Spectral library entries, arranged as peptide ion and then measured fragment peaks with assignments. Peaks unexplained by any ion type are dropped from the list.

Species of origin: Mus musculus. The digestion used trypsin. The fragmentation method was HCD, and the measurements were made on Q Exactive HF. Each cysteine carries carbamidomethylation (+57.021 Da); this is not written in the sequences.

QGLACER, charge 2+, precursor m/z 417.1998
143.118:4 (internal GL-CO)
158.092:8 (a2)
168.077:19 (b2-H2O)
169.061:7 (b2-NH3)
171.113:3 (internal GL)
175.119:26 (y1)
186.087:9 (b2)
232.076:3 (internal AC)
268.119:6 (y4++)
281.161:4 (b3-H2O)
282.145:16 (b3-NH3)
287.136:3 (y2-NH3)
299.173:3 (b3)
304.161:19 (y2)
324.657:2 (y5++)
352.198:5 (b4-H2O)
408.195:100 (p-H2O++)
447.167:5 (y3-NH3)
464.192:60 (y3)
518.201:3 (y4-NH3)
535.229:87 (y4)
648.313:27 (y5)
705.332:23 (y6)
Confidence: confident, 99%

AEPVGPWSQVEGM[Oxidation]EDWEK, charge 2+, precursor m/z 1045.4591
147.113:12 (y1)
155.082:12 (internal GP)
159.092:17 (immonium W)
169.133:47 (internal PV-CO)
173.092:8 (a2)
197.128:28 (internal PV)
201.086:18 (b2)
254.149:24 (internal PVG)
256.145:8 (internal PW-CO)
258.146:6 (y2-H2O)
276.156:13 (y2)
284.138:11 (internal PW)
298.139:22 (b3)
341.161:12 (internal GPW)
428.191:4 (internal GPWS)
454.230:17 (b5)
462.235:18 (y3)
537.282:7 (internal PVGPW)
577.256:10 (y4)
624.315:6 (internal PVGPWS)
706.302:11 (y5)
786.853:11 (y13-CH4SO++)
815.360:8 (y14-CH4SO++)
818.849:25 (y13++)
846.360:13 (y7-CH4SO)
847.363:35 (y14++)
853.343:5 (y6)
910.358:33 (y7)
913.423:30 (y16-CH4SO++)
936.414:10 (y16-H2O++)
945.422:100 (y16++)
952.461:4 (b9)
975.409:14 (y8-CH4SO)
1021.403:5 (y8-H2O)
1039.403:40 (y8)
1074.477:10 (y9-CH4SO)
1138.473:29 (y9)
1202.540:6 (y10-CH4SO)
1249.498:9 (y10-NH3)
1266.530:16 (y10)
1289.573:20 (y11-CH4SO)
1335.545:5 (y11-H2O)
1353.563:42 (y11)
1539.646:9 (y12)
1572.689:18 (y13-CH4SO)
1629.711:24 (y14-CH4SO)
1636.700:27 (y13)
1675.693:5 (y14-H2O)
1693.727:50 (y14)
1792.780:7 (y15)
1889.820:5 (y16)
Confidence: confident, 99%

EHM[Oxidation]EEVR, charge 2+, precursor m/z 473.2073
158.093:6 (y1-NH3)
175.119:29 (y1)
239.114:7 (a2)
249.098:79 (b2-H2O)
267.109:37 (b2)
274.188:40 (y2)
376.688:33 (y6-CH4SO++)
396.135:8 (b3-H2O)
403.230:13 (y3)
408.685:28 (y6++)
441.208:11 (p-CH4SO++)
464.203:36 (p-H2O++)
532.273:41 (y4)
615.310:100 (y5-CH4SO)
654.221:6 (b5-H2O)
679.309:42 (y5)
Confidence: confident, 99%

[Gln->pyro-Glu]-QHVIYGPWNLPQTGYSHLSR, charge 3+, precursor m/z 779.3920
159.092:9 (immonium W)
175.119:8 (y1)
221.103:8 (a2)
226.119:11 (internal PQ)
249.098:48 (b2)
256.145:3 (internal PW-CO)
262.151:5 (y2)
284.140:4 (internal PW)
320.172:7 (a3)
327.165:3 (internal PQT)
341.159:4 (internal GPW)
348.167:52 (b3)
375.235:4 (y3)
398.182:10 (internal PWN)
433.256:14 (a4)
455.205:7 (internal GPWN)
461.251:31 (b4)
511.267:3 (internal PWNL)
512.297:4 (y4)
516.250:3 (y9-NH3++)
573.289:21 (y10++)
599.326:7 (y5)
624.316:14 (b5)
629.830:4 (y11++)
681.335:18 (b6)
762.394:4 (y6)
819.414:19 (y7)
828.418:5 (y14++)
848.418:3 (y15-NH3++)
856.928:3 (y15++)
857.434:4 (y15++ isotope)
920.459:25 (y8)
936.469:5 (a8)
938.461:4 (y16++)
964.474:5 (b8)
1048.516:12 (y9)
1050.512:5 (a9)
1078.510:16 (b9)
1127.570:5 (y10-H2O)
1128.551:7 (y10-NH3)
1145.571:100 (y10)
1191.596:8 (b10)
1258.651:8 (y11)
1372.700:5 (y12)
Confidence: confident, 99%

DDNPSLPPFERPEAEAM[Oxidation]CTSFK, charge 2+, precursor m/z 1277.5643
147.113:7 (y1)
212.102:4 (internal NP)
280.165:8 (internal PSL-H2O)
294.181:13 (y2)
298.177:4 (internal PSL)
345.103:28 (b3)
381.213:16 (y3)
442.156:8 (b4)
471.223:5 (internal PPFE)
482.264:10 (y4)
511.178:41 (b5-H2O)
512.171:12 (b5-NH3)
529.188:22 (b5)
614.278:5 (a6)
624.263:25 (b6-H2O)
625.256:13 (b6-NH3)
642.281:21 (b6)
725.328:4 (y6-CH4SO)
789.331:4 (y6)
796.367:6 (y7-CH4SO)
860.363:7 (y7)
948.425:8 (b17-NH3++)
956.932:46 (b17++)
1013.474:4 (y17++)
1105.523:15 (y19++)
1130.545:16 (y20-CH4SO++)
1162.538:18 (y20++)
1188.052:10 (y21-CH4SO++)
1220.050:7 (y21++)
1245.569:100 (p-CH4SO++)
1268.575:13 (b11)
1286.543:4 (y11)
1442.639:4 (y12)
1494.680:6 (b13)
1694.775:9 (b15)
1751.817:6 (y15-CH4SO)
1765.812:5 (b16)
1815.809:7 (y15)
1848.858:53 (y16-CH4SO)
1894.849:7 (b17-H2O)
1912.858:57 (b17)
Confidence: confident, 99%